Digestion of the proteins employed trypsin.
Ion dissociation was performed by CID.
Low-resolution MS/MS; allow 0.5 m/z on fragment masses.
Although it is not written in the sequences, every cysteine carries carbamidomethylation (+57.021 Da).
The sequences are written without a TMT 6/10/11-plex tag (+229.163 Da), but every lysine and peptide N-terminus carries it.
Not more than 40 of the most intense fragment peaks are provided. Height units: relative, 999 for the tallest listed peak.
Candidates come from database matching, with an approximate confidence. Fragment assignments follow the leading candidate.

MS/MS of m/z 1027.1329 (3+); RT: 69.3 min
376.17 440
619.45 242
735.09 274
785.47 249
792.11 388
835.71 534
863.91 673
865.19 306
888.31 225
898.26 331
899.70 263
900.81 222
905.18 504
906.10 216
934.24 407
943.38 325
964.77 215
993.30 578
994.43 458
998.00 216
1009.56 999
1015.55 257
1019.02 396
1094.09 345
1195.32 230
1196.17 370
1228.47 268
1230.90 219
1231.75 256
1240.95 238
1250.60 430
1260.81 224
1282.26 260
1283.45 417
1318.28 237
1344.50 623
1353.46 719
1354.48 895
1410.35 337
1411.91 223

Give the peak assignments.
* 376.17 = y1
* 735.09 = b4
* 792.11 = y12++
* 835.71 = y13++ or b14++
* 863.91 = y14++
* 888.31 = y6-NH3
* 899.70 = y15++
* 905.18 = y6
* 906.10 = y6 isotope
* 943.38 = y16++
* 993.30 = b6 or y17++
* 1094.09 = b7
* 1195.32 = b8
* 1230.90 = b21++
* 1282.26 = b9
* 1344.50 = y23++
* 1353.46 = b10
* 1410.35 = y10 or b11

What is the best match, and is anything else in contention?
  YNLDEETTSAGSGDDFDQGDNGWK 99%

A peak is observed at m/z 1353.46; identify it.
m/z 1353.46 is due to b10, that is, the first 10 residues (YNLDEETTSA), charge 1+.

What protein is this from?
Transmembrane 9 superfamily member 1 (TM9SF1, O15321), residues 268 to 291.

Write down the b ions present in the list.
b4, b7, b8, b9, b10 and b21.

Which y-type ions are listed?
y1, y6, y12, y14, y15, y16 and y23.